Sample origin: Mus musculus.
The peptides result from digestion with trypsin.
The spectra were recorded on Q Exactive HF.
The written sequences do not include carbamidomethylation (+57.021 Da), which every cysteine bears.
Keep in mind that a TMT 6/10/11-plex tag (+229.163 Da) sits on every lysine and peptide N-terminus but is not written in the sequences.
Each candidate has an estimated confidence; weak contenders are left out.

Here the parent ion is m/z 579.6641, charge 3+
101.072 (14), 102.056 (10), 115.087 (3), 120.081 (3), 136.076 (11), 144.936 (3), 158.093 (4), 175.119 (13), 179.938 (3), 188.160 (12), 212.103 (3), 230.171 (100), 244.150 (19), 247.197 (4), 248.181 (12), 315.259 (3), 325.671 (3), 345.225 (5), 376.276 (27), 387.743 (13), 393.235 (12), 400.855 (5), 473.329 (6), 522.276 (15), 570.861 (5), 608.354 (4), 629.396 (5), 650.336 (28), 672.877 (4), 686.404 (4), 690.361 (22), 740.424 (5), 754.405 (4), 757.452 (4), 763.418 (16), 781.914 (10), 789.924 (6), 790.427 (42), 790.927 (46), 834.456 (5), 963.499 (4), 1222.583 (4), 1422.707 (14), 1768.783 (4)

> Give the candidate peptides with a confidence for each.
YEQLAEQNRK
Certainty: 99%
Also possible: none close

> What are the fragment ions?
- imm. Q, 101.07
- imm. E, 102.06
- imm. Y, 136.08
- tag ion, 230.17
- y1, 376.28
- y4++, 387.74
- b1, 393.24
- b2, 522.28
- y8++, 608.35
- y3-NH3, 629.40
- b3, 650.34
- y9++, 672.88
- y4-NH3, 757.45
- b4, 763.42
- b5, 834.46
- b6, 963.50

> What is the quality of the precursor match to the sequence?
Expected m/z 579.6614; deviation +4.7 ppm.

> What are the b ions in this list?
b1, b2, b3, b4, b5 and b6.

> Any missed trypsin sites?
The chain stayed uncut after R9, which makes 1.